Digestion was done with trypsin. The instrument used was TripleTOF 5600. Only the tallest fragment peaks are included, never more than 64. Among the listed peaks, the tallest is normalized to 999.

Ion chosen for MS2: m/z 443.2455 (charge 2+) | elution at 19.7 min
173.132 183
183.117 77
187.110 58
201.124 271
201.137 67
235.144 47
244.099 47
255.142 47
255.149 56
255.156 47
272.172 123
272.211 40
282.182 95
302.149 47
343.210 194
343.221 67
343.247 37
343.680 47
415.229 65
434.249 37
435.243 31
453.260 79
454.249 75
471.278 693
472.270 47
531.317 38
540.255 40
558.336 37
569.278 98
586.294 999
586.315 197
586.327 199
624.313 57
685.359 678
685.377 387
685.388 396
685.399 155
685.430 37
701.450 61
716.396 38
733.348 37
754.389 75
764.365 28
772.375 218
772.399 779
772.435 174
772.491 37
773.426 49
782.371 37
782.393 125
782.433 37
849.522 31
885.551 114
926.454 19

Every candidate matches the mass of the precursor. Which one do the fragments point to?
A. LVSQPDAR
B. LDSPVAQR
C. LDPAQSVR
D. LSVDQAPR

The answer is LSVDQAPR, option D.

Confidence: firm
Identified fragments: 272.172: y2+, 343.210: y3+, 471.278: y4+, 586.294: y5+, 685.359: y6+, 772.399: y7+, 201.124: b2+, 415.229: b4+, 255.142: y2-NH3+, 453.260: y4-H2O+, 454.249: y4-NH3+, 569.278: y5-NH3+, 754.389: y7-H2O+, 183.117: b2-H2O+, 282.182: b3-H2O+, 173.132: a2+, 434.249: parent-H2O++, 187.110: int(SV)